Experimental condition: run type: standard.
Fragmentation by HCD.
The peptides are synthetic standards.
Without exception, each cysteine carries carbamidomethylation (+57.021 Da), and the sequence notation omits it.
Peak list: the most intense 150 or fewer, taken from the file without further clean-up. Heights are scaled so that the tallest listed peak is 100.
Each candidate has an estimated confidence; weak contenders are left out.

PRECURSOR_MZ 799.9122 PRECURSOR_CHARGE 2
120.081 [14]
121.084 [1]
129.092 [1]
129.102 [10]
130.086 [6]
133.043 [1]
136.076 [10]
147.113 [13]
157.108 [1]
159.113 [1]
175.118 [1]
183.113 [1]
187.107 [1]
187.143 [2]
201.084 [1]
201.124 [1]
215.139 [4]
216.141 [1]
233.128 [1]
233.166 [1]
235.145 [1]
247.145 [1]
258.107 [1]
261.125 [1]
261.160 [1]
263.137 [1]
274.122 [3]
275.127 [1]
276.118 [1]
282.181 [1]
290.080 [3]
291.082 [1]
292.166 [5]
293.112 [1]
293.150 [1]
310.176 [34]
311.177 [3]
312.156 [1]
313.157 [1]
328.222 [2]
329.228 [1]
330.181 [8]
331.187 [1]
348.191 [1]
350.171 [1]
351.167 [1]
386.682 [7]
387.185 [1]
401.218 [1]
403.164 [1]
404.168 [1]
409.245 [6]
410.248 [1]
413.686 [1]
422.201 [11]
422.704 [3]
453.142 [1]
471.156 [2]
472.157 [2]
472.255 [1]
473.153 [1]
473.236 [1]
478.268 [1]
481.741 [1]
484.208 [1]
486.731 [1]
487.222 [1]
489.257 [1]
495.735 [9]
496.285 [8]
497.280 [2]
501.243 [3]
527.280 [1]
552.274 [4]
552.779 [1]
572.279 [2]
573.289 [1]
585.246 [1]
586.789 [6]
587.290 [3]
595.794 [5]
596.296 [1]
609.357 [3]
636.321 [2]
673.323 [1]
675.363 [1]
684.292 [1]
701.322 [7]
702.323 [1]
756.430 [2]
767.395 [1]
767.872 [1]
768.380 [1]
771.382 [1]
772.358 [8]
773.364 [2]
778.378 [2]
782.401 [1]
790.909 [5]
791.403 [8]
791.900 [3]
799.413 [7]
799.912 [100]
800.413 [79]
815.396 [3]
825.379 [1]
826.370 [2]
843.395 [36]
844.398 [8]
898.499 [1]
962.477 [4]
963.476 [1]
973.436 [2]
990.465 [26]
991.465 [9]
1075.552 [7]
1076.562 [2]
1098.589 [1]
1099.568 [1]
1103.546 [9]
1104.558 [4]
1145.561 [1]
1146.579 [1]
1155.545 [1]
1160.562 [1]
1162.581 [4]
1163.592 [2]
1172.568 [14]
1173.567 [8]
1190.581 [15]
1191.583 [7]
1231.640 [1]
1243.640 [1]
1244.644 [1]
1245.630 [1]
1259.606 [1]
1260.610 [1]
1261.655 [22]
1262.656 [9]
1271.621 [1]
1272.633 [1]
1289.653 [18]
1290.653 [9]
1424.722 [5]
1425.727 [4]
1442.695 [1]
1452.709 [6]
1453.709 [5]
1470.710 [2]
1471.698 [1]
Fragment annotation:
y1 +K	147.11
y2 +Y	310.18
y3 +V	409.25
y5 +LS	609.36
y6 +F	756.43
y8 +AA	898.50
y10 +AE	1098.59
b4	501.24
b5 +A	572.28
b6 +E	701.32
b7 +A	772.36
b7²⁺	386.68
b8 +A	843.40
b8²⁺	422.20
b9 +F	990.47
b9²⁺	495.74
b10 +L	1103.55
b10²⁺	552.27
b11 +S	1190.58
b11²⁺	595.79
b12 +V	1289.65
b13 +Y	1452.71
y1-H2O	129.10
y1-NH3	130.09
y2-H2O	292.17
y2-NH3	293.15
y4-H2O	478.27
b6-NH3	684.29
b8-H2O	825.38
b8-NH3	826.37
b8-NH3²⁺	413.69
b9-NH3	973.44
b9-H2O²⁺	486.73
b9-NH3²⁺	487.22
b11-H2O	1172.57
b11-H2O²⁺	586.79
b12-NH3	1272.63
b12-H2O²⁺	636.32
a6	673.32
a8	815.40
a10	1075.55
a11	1162.58
a12	1261.66
a13	1424.72
p-H2O²⁺	790.91
p-NH3²⁺	791.40
p²⁺	799.91
internal SV-CO	159.11
internal LS-H2O	183.11
internal SV	187.11
internal LS	201.12
internal FL-CO	233.17
internal VY-CO	235.15
internal QE	258.11
internal FL	261.16
internal VY	263.14
internal FLS-H2O	330.18
internal FLS	348.19
internal SVY	350.17
F immonium	120.08
Y immonium	136.08
F immonium M+1	121.08
y2 M+1	311.18
internal FLS-H2O M+1	331.19
b7²⁺ M+1	387.19
y3 M+1	410.25
b8²⁺ M+1	422.70
b10²⁺ M+1	552.78
b11-H2O²⁺ M+1	587.29
b11²⁺ M+1	596.30
b6 M+1	702.32
b7 M+1	773.36
p-NH3²⁺ M+1	791.90
p²⁺ M+1	800.41
b8 M+1	844.40
b9 M+1	991.47
a10 M+1	1076.56
b10 M+1	1104.56
a11 M+1	1163.59
b11-H2O M+1	1173.57
b11 M+1	1191.58
a12 M+1	1262.66
b12 M+1	1290.65
a13 M+1	1425.73
b13 M+1	1453.71
Top candidate: RSQEAEAAFLSVYK (0.99)
Monoisotopic mass: 1597.8100 Da; Mass error: -0.1 ppm; Explained intensity: 88%; Measured neutral mass: 1597.810 Da; Residues the ladder does not order: R1-E4